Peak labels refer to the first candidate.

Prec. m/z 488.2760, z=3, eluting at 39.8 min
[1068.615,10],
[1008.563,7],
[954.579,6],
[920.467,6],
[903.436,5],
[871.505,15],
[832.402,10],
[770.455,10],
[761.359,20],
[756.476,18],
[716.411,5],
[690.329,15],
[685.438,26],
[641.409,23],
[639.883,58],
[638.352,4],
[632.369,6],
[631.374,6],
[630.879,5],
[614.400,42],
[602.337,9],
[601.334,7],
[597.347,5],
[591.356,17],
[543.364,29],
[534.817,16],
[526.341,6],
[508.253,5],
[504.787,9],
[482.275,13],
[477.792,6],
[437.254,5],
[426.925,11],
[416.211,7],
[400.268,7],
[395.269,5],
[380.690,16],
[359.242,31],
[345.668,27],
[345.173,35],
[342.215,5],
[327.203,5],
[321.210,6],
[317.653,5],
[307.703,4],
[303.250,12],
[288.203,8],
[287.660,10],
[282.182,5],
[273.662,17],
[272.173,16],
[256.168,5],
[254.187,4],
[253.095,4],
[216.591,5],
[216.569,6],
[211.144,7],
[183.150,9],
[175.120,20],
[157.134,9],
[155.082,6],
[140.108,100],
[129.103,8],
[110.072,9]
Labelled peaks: y1 (175.120); y2 (288.203); y3 (359.242); y4 (543.364); y5 (614.400); y5²⁺ (307.703); y6 (685.438); y7 (756.476); y8 (871.505); y9 (1008.563); y9²⁺ (504.787); y11²⁺ (632.369); b9 (920.467); y3-NH3 (342.215); y4-NH3 (526.341); b4-H2O (437.254); b5-H2O²⁺ (287.660); b6-NH3 (690.329); b6-H2O²⁺ (345.173); b6-NH3²⁺ (345.668); b7-NH3 (761.359); b7-H2O²⁺ (380.690); b8-NH3 (832.402); b8-H2O²⁺ (416.211); b9-NH3 (903.436); p-H2O³⁺ (482.275); internal HD (253.095); internal AK[Propionyl] (256.168); internal AAK[Propionyl] (327.203); internal AK[Propionyl]HD (508.253); imm. H (110.072)
Candidates:
- QAAK[Propionyl]HDAAAK[Propionyl]ALR (prob. 90%)
Theoretical neutral mass: 1461.8052 Da
Share of listed intensity explained: 50%
Cleavages seen: 10 of 12
Protein: Double-stranded RNA-binding protein Staufen homolog 1 (STAU1, O95793)
Position in protein: 146-158
Protein's organism: Homo sapiens

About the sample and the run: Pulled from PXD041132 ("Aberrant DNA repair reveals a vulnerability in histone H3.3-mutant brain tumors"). The material is from Homo sapiens. Sample conditions: strain: U2OS; material: cells (histone gel bands from total extract). Cleavage enzyme: trypsin. Fragmentation was carried out by HCD, with Q Exactive HF as the instrument.